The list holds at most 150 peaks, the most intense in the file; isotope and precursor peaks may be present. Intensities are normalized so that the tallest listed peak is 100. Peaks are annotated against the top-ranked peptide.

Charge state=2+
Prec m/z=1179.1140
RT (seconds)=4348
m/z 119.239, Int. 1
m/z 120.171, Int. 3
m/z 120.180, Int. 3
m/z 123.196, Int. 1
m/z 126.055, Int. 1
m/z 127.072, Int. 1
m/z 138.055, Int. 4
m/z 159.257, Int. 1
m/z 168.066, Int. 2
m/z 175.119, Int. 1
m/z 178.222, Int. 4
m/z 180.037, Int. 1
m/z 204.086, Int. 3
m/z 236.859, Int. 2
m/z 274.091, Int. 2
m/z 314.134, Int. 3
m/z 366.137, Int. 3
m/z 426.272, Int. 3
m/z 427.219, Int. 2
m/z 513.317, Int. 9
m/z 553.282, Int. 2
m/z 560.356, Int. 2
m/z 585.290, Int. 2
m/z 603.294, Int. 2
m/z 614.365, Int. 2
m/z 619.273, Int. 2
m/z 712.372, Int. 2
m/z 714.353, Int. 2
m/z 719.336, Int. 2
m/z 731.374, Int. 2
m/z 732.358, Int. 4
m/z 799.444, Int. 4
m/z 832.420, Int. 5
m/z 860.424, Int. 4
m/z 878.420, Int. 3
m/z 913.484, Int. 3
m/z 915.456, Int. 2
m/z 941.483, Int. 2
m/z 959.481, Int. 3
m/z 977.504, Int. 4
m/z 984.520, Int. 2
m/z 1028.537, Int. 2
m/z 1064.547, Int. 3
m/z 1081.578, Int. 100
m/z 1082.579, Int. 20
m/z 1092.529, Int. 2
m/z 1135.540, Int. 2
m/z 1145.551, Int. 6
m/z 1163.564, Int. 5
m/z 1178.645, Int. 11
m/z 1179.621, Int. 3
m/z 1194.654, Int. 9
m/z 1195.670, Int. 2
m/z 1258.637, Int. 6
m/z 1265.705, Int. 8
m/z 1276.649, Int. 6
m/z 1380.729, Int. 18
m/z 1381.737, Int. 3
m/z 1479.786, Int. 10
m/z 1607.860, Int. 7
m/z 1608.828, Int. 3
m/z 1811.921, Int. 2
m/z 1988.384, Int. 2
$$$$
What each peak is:
m/z 175.119: y1
m/z 513.317: y4
m/z 614.365: y5
m/z 799.444: y7
m/z 913.484: y8
m/z 984.520: y9
m/z 1081.578: y10
m/z 1194.654: y11
m/z 1265.705: y12
m/z 1380.729: y13
m/z 1479.786: y14
m/z 1607.860: y15
m/z 1811.921: y17
m/z 603.294: b6
m/z 878.420: b8
m/z 977.504: b9
m/z 1092.529: b10
m/z 1163.564: b11
m/z 1276.649: b12
m/z 1064.547: y10-NH3
m/z 314.134: b3-H2O
m/z 427.219: b4-H2O
m/z 585.290: b6-H2O
m/z 732.358: b7-H2O
m/z 860.424: b8-H2O
m/z 959.481: b9-H2O
m/z 1145.551: b11-H2O
m/z 1258.637: b12-H2O
m/z 1082.579: y10 M+1
m/z 1381.737: y13 M+1
Call: TETITGFQVDAIPANGQTPIQR [99%]
PTMs: none | Error: +4.7 ppm | Matched intensity: 76% | Cleavages seen: 14 of 21 | Neutral mass: 2356.213 Da

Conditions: Cleaved with trypsin. Mass spectrometer: Orbitrap Fusion Lumos. Fragmentation method: HCD.